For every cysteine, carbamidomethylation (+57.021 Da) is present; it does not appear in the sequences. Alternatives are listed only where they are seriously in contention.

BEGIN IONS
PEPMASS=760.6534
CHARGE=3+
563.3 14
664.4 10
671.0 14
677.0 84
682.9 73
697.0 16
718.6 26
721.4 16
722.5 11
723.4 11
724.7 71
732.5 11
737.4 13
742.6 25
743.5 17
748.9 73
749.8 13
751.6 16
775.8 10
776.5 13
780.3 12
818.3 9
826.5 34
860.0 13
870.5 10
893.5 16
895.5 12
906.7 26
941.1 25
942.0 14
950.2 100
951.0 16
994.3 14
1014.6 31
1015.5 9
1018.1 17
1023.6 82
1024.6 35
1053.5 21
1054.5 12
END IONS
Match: AYFSCTSAHTCTGDGTAM(ox)VAR, 99%
Modifications: oxidation on M18; Calculated mass: 2278.9405 Da; Matched intensity: 46%; Bonds covered: 14 of 20; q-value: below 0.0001; Observed mass: 2278.938 Da; Order not fixed by the main ion series: A1-Y2, H9-C11, G13-D14, A17-V19
Fragment ions: [(563.3, "y5"), (664.4, "y6 +T"), (721.4, "y7 +G"), (893.5, "y9 +GD"), (994.3, "y10 +T"), (697.0, "y13^2 +HTC"), (732.5, "y14^2 +A"), (775.8, "y15^2 +S"), (826.5, "y16^2 +T"), (906.7, "y17^2 +C"), (950.2, "y18^2 +S"), (1023.6, "y19^2 +F"), (682.9, "y19^3"), (780.3, "b14^2"), (1018.1, "b19^2"), (1053.5, "b20^2 +A"), (870.5, "b8-H2O")]

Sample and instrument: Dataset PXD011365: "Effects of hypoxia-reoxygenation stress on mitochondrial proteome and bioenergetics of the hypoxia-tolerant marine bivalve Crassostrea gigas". Material from Magallana gigas was analysed. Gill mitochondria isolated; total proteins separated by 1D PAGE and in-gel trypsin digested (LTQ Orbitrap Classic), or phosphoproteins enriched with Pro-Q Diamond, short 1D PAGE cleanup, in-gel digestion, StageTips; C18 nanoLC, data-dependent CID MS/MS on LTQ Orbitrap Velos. Sample conditions: material: gill mitochondria; extract: phosphoprotein-enriched mitochondrial proteins. Protein digestion was performed with trypsin. Fragment tolerance: 0.5 m/z.